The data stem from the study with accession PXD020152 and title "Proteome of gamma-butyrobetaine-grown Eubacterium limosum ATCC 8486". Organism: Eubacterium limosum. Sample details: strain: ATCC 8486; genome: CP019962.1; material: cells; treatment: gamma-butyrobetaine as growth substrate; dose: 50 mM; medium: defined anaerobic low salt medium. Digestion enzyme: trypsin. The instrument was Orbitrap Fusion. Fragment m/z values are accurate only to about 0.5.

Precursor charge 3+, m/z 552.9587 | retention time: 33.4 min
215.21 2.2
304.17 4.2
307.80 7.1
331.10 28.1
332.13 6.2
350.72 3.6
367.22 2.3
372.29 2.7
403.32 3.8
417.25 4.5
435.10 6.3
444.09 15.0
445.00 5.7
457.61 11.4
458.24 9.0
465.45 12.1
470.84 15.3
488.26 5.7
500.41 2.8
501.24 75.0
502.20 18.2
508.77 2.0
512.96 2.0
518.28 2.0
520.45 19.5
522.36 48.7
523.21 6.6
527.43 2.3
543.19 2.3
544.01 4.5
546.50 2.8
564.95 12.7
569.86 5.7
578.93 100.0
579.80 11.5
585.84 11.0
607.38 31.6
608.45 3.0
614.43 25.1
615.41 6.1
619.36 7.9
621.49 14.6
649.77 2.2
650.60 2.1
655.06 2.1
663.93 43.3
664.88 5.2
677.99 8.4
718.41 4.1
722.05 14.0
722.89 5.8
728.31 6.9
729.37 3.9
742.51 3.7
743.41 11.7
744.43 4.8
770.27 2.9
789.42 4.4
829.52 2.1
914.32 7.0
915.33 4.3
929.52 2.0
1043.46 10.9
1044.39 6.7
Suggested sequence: DVDRELWELGIPSK (very strong)
Monoisotopic mass: 1655.8519 Da
Measured neutral mass: 1655.854 Da
Explained peaks: 331.10 = y3 | 444.09 = y4 | 501.24 = y5 | 614.43 = y6 | 743.41 = y7 | 372.29 = y7^2 | 929.52 = y8 | 465.45 = y8^2 | 722.05 = y12^2 | 728.31 = b6 | 914.32 = b7 | 457.61 = b7^2 | 1043.46 = b8 | 522.36 = b8^2 | 578.93 = b9^2 | 607.38 = b10^2 | 663.93 = b11^2 | 445.00 = y4 13C | 502.20 = y5 13C | 615.41 = y6 13C | 729.37 = b6 13C | 744.43 = y7 13C | 915.33 = b7 13C | 1044.39 = b8 13C